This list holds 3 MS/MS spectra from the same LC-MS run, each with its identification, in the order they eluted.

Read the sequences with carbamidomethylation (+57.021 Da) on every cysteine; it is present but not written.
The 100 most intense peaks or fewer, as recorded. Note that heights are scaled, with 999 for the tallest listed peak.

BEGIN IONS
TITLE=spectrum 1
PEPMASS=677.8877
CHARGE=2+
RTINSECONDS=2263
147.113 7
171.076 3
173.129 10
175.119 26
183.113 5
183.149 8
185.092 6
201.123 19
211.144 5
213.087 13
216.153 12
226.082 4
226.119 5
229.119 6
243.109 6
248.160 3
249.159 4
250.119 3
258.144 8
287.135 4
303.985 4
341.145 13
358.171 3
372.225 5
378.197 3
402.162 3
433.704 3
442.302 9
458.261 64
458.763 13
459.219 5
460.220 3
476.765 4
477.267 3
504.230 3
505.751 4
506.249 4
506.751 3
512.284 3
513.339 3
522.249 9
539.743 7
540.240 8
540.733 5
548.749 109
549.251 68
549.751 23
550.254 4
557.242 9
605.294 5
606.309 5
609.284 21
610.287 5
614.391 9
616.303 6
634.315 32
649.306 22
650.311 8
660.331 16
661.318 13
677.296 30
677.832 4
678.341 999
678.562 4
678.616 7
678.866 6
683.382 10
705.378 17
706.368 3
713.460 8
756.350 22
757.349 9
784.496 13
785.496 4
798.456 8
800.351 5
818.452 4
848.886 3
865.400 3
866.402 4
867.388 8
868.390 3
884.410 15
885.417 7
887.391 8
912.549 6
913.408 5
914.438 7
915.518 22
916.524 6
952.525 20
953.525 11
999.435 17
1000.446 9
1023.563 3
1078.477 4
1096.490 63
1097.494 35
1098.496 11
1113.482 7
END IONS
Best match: TVNQQAVTAPVVK (fairly confident)
Elemental formula: C59H103N17O19 | Theoretical neutral mass: 1353.7616 Da | Precursor mass error: -0.6 ppm | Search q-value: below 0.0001 | Protein match: Proline rich coiled-coil 2C (PRRC2C, G3X6B2) | Position in protein: 1127-1139
Assignments:
y1 147.113
a2 173.129
b2-H2O 183.113
b2 201.123
y4 442.302
y5 513.339
y6 614.391
y7 713.460
y8 784.496
y8 13C 785.496
y9 912.549
Looks chimeric with: SGIPDQFSGSSSGK [z=2] - b3 258.144, y4 378.197, y7 609.284, y8 756.350, y9 884.410, y10 999.435, y11 1096.490

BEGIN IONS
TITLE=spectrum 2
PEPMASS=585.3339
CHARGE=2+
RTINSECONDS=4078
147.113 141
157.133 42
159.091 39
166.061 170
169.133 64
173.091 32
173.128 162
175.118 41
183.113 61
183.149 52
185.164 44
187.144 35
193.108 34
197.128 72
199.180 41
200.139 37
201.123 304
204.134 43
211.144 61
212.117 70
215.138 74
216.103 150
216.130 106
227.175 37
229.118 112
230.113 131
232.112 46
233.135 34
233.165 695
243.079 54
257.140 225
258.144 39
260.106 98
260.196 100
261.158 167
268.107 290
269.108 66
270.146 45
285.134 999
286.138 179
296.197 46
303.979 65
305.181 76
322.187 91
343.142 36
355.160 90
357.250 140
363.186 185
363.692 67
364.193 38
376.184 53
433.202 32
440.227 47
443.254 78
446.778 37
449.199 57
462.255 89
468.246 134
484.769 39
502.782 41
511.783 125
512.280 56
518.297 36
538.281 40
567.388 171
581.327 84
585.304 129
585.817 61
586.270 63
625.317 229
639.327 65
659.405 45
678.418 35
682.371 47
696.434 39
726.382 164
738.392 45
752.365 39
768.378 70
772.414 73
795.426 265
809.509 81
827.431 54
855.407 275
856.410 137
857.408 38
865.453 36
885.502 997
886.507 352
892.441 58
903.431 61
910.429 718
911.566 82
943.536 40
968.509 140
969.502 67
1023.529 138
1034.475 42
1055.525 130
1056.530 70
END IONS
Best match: VCTLEPLPIK (fairly confident)
Elemental formula: C53H92N12O15S | Theoretical neutral mass: 1168.6526 Da | Precursor mass error: +0.6 ppm | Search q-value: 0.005 | Protein match: A-kinase anchoring protein 9 (AKAP9, A0A3Q1MK49) | Position in protein: 2908-2917
Assignments:
y1 147.113
a2 232.112
b2 260.106
y2 260.196
b3-H2O 343.142
y3 357.250
y8-H2O++ 446.778
y5 567.388
y6-H2O 678.418
y6 696.434
y7 809.509

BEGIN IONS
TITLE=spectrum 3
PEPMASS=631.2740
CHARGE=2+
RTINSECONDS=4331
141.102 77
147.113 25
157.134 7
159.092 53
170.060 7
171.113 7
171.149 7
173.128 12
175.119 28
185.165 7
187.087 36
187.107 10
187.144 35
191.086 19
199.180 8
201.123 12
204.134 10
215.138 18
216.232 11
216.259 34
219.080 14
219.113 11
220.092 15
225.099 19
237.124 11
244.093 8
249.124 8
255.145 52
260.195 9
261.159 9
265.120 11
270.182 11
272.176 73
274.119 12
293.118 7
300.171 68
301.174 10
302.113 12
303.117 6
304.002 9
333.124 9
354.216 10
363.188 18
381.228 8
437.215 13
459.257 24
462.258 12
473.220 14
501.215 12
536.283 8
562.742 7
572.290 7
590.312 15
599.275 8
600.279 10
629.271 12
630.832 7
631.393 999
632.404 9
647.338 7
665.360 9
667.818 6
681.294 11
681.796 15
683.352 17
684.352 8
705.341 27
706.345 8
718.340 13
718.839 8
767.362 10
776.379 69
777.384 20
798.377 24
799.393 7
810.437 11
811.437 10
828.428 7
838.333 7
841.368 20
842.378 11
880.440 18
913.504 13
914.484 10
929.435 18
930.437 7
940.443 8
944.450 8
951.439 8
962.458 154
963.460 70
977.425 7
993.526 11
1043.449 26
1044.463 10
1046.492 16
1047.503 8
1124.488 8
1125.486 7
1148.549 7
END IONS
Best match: M(+15.99)ANMDFVFDR (fairly confident)
Elemental formula: C54H80N14O17S2 | Theoretical neutral mass: 1260.5267 Da | Precursor mass error: +5.3 ppm | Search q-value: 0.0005 | Protein match: Cap-specific mRNA (nucleoside-2'-O-)-methyltransferase 1 (CMTR1, A2VE39) | Position in protein: 240-249
Assignments:
y1 175.119
a2 191.086
b2 219.080
b3 333.124
y3 437.215
y4 536.283
p-CH4SO++ 599.275
y5 683.352
y5 13C 684.352
y6 798.377
y8 1043.449
Looks chimeric with: LWWADQVSEK [z=2] - y1 147.113, b2 300.171, y3 363.188, y4 462.258, y5 590.312, y6 705.341, y7 776.379, y8 962.458

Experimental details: Species sampled: Bos taurus. Conditions of this sample: material: testes parenchyma. The digesting enzyme was trypsin. Spectra from Q Exactive, fragmentation method HCD.